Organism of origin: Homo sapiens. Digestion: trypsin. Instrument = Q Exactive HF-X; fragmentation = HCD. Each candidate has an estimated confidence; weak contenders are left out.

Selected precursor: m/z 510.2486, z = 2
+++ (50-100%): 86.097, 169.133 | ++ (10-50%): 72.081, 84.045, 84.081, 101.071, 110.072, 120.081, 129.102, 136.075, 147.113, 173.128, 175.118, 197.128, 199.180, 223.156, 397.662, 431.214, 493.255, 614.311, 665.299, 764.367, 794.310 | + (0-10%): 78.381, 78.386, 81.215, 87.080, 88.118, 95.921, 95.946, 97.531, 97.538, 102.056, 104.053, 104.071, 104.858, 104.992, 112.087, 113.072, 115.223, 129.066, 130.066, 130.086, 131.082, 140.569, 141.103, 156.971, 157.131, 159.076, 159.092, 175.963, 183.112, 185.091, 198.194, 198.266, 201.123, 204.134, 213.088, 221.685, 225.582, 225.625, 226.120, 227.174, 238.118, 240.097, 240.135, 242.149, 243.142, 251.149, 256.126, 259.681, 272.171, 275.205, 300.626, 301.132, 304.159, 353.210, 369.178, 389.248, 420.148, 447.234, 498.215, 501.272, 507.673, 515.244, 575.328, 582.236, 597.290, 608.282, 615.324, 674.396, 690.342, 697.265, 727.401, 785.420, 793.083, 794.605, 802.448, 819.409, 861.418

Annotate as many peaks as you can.
175.118 [y1]; 493.255 [y4]; 608.282 [y5]; 665.299 [y6]; 764.367 [y7]; 861.418 [y8]; 431.214 [y8^2]; 159.076 [b2]; 256.126 [b3]; 238.118 [b3-H2O]; 131.082 [a2]; 369.178 [internal PVGD]; 72.081 [imm. V]; 112.087 [imm. R-NH3]; 120.081 [imm. F]

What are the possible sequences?
ASPVGDGNFR
ID confidence: very strong
Probable second peptide in the scan: KEEQVIQVWNKK/3 at m/z 510.29, with 147.113 [y1]; 275.205 [y2]; 389.248 [y3]; 515.244 [b4]; 575.328 [y4]; 614.311 [b5]; 674.396 [y5]; 727.401 [b6]